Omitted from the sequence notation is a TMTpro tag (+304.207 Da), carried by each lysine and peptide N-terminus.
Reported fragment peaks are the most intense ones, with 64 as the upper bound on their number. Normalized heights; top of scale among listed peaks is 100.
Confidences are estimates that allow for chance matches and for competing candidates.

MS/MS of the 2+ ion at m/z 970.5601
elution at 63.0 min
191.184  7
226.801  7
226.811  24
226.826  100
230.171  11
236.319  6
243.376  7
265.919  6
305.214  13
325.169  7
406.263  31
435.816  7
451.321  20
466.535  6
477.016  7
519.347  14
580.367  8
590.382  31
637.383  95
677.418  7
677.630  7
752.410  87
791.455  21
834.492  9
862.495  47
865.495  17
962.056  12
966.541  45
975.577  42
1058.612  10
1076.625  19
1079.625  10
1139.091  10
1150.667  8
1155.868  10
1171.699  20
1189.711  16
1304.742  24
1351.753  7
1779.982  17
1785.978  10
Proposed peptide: TIASNAITINGEK (good)
PTMs: only the fixed ones; Calculated monoisotopic mass: 1939.1235 Da; Mass error: -9.2 ppm; Intensity explained: 47%; Bond coverage: 12 of 12; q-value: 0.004; Observed mass: 1939.106 Da; Stretches of unproven order: none
Annotated peaks: 451.321 is y1 +K; 580.367 is y2 +E; 637.383 is y3 +G; 406.263 is b1 +T; 519.347 is b2 +I; 590.382 is b3 +A; 677.418 is b4 +S; 791.455 is b5 +N; 862.495 is b6 +A; 975.577 is b7 +I; 1076.625 is b8 +T; 1189.711 is b9 +I; 1058.612 is b8-18; 1171.699 is b9-18; 962.056 is parent-17^2; 305.214 is intact tag

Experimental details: Peptides were produced with trypsin as the protease. Mass spectrometer: Orbitrap Fusion Lumos.